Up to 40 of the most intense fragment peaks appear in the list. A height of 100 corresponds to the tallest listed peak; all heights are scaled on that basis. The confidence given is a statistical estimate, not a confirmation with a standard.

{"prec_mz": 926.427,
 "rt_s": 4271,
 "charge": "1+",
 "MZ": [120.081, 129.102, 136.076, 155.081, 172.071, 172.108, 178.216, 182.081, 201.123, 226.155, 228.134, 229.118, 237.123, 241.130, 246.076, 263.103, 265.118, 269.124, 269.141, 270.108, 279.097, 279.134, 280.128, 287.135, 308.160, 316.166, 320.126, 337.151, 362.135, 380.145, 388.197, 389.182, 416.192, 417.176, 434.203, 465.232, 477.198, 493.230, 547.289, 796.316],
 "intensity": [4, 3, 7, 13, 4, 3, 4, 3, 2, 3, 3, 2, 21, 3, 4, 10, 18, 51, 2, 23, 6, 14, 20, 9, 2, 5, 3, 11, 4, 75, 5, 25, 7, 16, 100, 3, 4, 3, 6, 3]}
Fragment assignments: 280.128: y(2)+ +NF; 337.151: y(3)+ +G; 434.203: y(4)+ +P; 547.289: y(5)+ +L; 265.118: b(2)+ +TY; 380.145: b(3)+ +D; 493.230: b(4)+ +L; 416.192: y(4)-H2O+; 417.176: y(4)-NH3+; 237.123: a(2)+; 465.232: a(4)+; 155.081: PG internal; 172.071: GN internal; 201.123: DL-CO internal; 229.118: DL internal; 269.124: PGN internal; 279.097: YD internal; 120.081: Imm-F; 136.076: Imm-Y
Rank 1: TYDLPGNF
Reliability: confident
Calculated mass: 925.4181 Da; Matched intensity: 73%; Backbone bonds with an ion: 5 of 7; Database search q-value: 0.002; Source protein: E3 UFM1-protein ligase 1 (UFL1, O94874); Residues: 145-152; Taxon: Homo sapiens; Order not fixed by the main ion series: T1-Y2, N7-F8

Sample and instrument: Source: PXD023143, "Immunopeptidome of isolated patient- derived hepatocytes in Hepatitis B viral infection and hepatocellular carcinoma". Taxon: Homo sapiens. Sample details: extract: HLA-I bound peptides (immunoprecipitation). Protease digestion: not performed. Spectra were recorded on Orbitrap Fusion Lumos using HCD fragmentation.